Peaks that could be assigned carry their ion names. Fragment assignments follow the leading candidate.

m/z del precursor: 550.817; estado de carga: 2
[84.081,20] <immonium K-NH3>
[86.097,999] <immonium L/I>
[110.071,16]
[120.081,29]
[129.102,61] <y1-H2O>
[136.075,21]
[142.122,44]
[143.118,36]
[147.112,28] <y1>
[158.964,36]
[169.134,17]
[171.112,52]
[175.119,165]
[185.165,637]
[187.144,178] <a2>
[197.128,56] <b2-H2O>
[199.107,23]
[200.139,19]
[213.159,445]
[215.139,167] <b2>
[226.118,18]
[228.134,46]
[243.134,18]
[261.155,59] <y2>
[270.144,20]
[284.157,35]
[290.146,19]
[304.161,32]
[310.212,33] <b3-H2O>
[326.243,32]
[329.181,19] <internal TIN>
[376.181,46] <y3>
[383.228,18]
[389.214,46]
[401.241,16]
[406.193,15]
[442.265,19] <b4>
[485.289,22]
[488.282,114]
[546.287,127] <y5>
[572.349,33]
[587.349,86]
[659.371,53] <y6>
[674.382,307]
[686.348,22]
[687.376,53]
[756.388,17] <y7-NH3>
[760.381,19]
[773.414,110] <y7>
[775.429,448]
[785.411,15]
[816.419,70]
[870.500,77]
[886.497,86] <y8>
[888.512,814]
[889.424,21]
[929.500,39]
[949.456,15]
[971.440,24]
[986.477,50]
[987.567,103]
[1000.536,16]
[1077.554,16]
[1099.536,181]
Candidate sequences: {"ITINIGIDNK": "near certain, 99%"}
Mods: none
Calculated mass: 1099.6237 Da
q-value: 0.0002
Organism: Candidatus Nitrosocaldus
Neutral mass: 1099.619 Da
Order not fixed by the main ion series: I1-T2, G6-I7

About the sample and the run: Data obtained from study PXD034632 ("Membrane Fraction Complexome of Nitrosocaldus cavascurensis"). The sample was taken from Candidatus Nitrosocaldus cavascurensis. enzyme=trypsin. Note that the instrument was Q Exactive HF. The peak lists were processed by MaxQuant, which moves fragments of known charge to their 1+ m/z.